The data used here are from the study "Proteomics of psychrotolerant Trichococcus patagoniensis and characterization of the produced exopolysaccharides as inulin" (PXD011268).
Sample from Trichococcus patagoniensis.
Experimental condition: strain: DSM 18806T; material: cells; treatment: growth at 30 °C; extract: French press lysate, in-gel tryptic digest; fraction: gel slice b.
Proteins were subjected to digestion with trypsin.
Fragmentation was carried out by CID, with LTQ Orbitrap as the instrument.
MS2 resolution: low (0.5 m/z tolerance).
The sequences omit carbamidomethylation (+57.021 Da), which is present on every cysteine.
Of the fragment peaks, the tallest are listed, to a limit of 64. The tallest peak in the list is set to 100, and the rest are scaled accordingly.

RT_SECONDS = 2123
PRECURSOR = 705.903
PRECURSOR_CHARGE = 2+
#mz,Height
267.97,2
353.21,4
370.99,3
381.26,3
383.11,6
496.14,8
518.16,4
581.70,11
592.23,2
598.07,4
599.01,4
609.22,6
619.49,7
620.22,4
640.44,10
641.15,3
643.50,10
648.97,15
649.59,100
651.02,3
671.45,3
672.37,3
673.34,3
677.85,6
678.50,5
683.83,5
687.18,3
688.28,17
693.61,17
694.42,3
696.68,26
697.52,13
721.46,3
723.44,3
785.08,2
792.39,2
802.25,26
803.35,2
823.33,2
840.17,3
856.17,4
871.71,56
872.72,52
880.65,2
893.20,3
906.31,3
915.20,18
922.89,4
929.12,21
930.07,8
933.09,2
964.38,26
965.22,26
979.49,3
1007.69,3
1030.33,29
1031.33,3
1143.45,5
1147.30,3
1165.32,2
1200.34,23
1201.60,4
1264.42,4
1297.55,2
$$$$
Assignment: IPGIDINGLNGTVK
Confidence: 99%
Modified residues: none
Formula: C62H107N17O20
Bond coverage: 10 of 13
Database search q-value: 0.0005
Protein: Oligopeptide transport system permease protein (C8U37_10836, A0A2T5IKX8)
Location: 94-107
Organism: Trichococcus patagoniensis
Fragment annotation:
| m/z | ion |
|---|---|
| 267.97 | b3 |
| 353.21 | a4 |
| 381.26 | b4 |
| 496.14 | b5 |
| 518.16 | y5 |
| 609.22 | b6 |
| 640.44 | y13-18^2 |
| 649.59 | y13^2 |
| 688.28 | y7 |
| 696.68 | precursor-18^2 |
| 802.25 | y8 |
| 803.35 | y8 isotope |
| 893.20 | b9 |
| 915.20 | y9 |
| 1030.33 | y10 |
| 1031.33 | y10 isotope |
| 1143.45 | y11 |
| 1147.30 | b12-18 |
| 1165.32 | b12 |
| 1200.34 | y12 |
| 1264.42 | b13 |
| 1297.55 | y13 |